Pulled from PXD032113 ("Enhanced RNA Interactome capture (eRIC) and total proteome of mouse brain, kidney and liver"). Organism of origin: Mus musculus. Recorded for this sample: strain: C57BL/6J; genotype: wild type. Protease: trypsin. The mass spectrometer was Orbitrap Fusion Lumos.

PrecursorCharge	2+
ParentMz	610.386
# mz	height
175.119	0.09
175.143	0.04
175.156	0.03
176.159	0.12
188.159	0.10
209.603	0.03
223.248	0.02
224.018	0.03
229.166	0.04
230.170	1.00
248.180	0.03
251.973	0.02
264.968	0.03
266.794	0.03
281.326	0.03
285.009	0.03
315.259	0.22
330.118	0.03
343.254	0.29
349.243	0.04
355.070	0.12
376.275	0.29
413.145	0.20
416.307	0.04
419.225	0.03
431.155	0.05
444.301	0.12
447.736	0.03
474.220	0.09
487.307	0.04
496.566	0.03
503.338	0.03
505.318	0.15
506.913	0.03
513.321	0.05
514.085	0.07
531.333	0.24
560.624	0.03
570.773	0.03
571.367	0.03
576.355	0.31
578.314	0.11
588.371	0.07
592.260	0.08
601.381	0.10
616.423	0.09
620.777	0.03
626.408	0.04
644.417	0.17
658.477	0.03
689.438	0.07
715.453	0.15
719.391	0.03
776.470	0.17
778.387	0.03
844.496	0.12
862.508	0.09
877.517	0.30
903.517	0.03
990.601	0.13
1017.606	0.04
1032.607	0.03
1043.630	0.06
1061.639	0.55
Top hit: (tmt)-LTSIAEK(tmt)
Reliability: 0.98
Theoretical neutral mass: 1218.7589 Da
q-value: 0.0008
Observed mass: 1218.757 Da
Order not fixed by the main ion series: none
Peak identities:
- 230.17: whole tag
- 576.36: y3
- 877.52: y6
- 343.25: b1
- 376.28: y1
- 531.33: b3
- 315.26: a1
- 776.47: y5
- 644.42: b4
- 715.45: b5
- 505.32: y2
- 844.50: b6
- 444.30: b2
- 601.38: parent-H2O++
- 616.42: a4
- 689.44: y4
- 513.32: b3-H2O
- 487.31: y2-H2O
- 416.31: a2
- 626.41: b4-H2O
- 503.34: a3